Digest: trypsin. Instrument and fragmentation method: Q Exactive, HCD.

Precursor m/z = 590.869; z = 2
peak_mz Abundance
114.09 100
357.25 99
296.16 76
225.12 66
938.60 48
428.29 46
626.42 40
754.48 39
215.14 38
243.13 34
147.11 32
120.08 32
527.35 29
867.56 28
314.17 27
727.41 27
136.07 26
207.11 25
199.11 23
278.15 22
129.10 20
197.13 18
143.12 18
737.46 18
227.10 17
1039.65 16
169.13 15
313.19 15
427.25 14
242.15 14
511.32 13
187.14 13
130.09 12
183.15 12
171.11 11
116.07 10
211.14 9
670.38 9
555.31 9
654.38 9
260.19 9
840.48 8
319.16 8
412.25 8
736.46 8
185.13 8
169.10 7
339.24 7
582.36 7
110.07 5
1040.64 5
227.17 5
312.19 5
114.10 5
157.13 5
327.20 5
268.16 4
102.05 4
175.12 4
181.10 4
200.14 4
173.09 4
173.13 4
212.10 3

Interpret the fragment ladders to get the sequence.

For the precursor at m/z 590.869 in charge state 2+, the neutral mass is 1179.723 Da.

y ions in order from the C-terminus, measured from water plus a proton (19.018):
y1 147.11: +128.09 = K
y2 260.19: +113.08 = L/I
y3 357.25: +97.06 = P
y4 428.29: +71.04 = A
y5 527.35: +99.06 = V
y6 626.42: +99.07 = V
y7 754.48: +128.06 = Q
y8 867.56: +113.08 = L/I
y9 938.60: +71.04 = A
y10 1039.65: +101.05 = T
Remaining mass between the last y ion and MH+: 141.08 = V with the terminal +42.01

b series (read from the N-terminus; start 1.007, a proton):
b2 243.13: +242.12 = maybe E + L/I, or K + N; order not shown
b3 314.17: +71.04 = A
b4 427.25: +113.08 = L/I
b5 555.31: +128.06 = Q
b6 654.38: +99.07 = V

matched_peptide = [Acetyl]-VTALQVVAPLK; calculated_mass = 1179.723 Da. The ladders do not distinguish L from I.

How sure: 90%
Assigned peaks:
mz,ion
147.11,y_1+ +K
260.19,y_2+ +L
357.25,y_3+ +P
428.29,y_4+ +A
527.35,y_5+ +V
626.42,y_6+ +V
754.48,y_7+ +Q
867.56,y_8+ +L
938.60,y_9+ +A
1039.65,y_10+ +T
243.13,b_2+ +[Acetyl]-VT
314.17,b_3+ +A
427.25,b_4+ +L
555.31,b_5+ +Q
654.38,b_6+ +V
129.10,y_1-H2O+
130.09,y_1-NH3+
339.24,y_3-H2O+
737.46,y_7-NH3+
511.32,y_10-H2O++
225.12,b_2-H2O+
296.16,b_3-H2O+
114.09,a_1+
215.14,a_2+
143.12,internal-VA-CO
157.13,internal-AL-CO
169.10,internal-AP
171.11,internal-VA
173.09,internal-TA
183.15,internal-PL-CO
185.13,internal-AL
211.14,internal-PL
242.15,internal-LQ
268.16,internal-VAP
313.19,internal-ALQ
327.20,internal-QVV
412.25,internal-ALQV